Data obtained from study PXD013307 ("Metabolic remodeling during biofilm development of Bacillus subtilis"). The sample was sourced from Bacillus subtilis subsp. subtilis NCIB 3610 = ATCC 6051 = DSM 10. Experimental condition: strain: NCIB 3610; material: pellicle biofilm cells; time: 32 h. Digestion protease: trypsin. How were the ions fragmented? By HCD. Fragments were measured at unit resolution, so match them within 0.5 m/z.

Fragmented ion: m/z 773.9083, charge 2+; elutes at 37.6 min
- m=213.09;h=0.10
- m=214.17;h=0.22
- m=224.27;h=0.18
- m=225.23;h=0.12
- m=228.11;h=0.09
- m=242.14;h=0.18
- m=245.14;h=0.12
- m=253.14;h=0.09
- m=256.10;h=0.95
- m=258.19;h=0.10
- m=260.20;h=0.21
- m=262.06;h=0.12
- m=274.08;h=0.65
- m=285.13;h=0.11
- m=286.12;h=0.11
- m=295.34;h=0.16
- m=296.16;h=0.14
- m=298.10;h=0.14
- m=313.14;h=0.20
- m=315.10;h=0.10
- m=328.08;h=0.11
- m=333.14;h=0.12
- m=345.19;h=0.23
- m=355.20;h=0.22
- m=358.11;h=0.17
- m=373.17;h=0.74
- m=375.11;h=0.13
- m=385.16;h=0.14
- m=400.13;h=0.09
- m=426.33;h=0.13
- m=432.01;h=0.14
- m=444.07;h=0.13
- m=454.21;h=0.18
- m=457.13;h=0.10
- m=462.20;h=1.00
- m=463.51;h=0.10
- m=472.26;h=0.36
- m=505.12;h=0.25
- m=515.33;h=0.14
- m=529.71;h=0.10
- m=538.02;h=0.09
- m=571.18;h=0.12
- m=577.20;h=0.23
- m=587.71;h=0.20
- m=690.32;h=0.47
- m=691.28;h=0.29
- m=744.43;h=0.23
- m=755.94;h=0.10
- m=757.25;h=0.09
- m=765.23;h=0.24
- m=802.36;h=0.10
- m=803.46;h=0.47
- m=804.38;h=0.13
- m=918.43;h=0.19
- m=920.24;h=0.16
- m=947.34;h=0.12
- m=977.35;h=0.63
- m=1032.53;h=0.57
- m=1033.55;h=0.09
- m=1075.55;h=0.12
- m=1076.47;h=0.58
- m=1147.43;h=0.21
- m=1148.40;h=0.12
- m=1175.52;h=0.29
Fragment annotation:
ion	m/z
y2	262.06
y3	375.11
y4	462.20
y5	577.20
y6	690.32
y7	803.46
y8	918.43
y9	1032.53
y10	1147.43
b2	242.14
b3	313.14
b4	400.13
b5	515.33
b7	744.43
b7^2	373.17
y3-NH3	358.11
a2	214.17
a3	285.13
y7 M+1	804.38
y9 M+1	1033.55
y10 M+1	1148.40
Suggested sequence: KIASDNDILDSISR (prob. 0.99)
Mods: none; Chemical formula: C64H111N19O25; Intensity explained: 40%; Bonds covered: 11 of 13; Protein match: Uncharacterized ABC transporter ATP-binding protein YybJ (yybJ, P37494); Protein positions: 102-115; Precursor neutral mass: 1545.802 Da; Residues whose order the peaks leave open: K1-I2, S13-R14